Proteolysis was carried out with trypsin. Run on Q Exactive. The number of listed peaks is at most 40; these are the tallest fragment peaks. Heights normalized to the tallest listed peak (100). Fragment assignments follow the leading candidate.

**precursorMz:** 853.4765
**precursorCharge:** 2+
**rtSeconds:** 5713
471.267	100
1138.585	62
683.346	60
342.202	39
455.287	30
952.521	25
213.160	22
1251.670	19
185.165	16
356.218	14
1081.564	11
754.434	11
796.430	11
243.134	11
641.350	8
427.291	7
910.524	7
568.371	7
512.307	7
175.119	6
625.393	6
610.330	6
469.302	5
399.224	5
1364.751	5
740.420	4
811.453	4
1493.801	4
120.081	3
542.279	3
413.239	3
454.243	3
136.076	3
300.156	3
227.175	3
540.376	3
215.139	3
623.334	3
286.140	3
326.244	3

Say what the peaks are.
y1	175.12
y4	471.27
y6	683.35
y7	796.43
y9	952.52
y10	1081.56
y11	1138.59
y12	1251.67
y13	1364.75
y14	1493.80
b2	213.16
b3	342.20
b4	455.29
b5	568.37
b6	625.39
b7	754.43
b9	910.52
y4-NH3	454.24
a2	185.17
a4	427.29
a5	540.38
internal IE-CO	215.14
internal LL	227.18
internal IE	243.13
internal GEV	286.14
internal LGE	300.16
internal IEL	356.22
internal LGEV	399.22
internal ELLG	413.24
internal IELL	469.30

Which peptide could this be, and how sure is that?
VIELLGEVGIPDPQAR
Posterior probability: 98%
Other candidates: none close

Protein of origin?
ABC transporter ATP-binding protein (F7D13_02670, A0ABX6EDT9, Methylocystis rosea), residues 133 to 148; number of other genes with the same peptide: 1.

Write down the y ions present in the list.
y1, y4, y6, y7, y9, y10, y11, y12, y13 and y14.

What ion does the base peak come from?
m/z 471.267 = y4; the last 4 residues (PQAR), charge 1+.

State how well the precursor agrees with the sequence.
With a calculated m/z of 853.4778, the error comes to -1.5 ppm.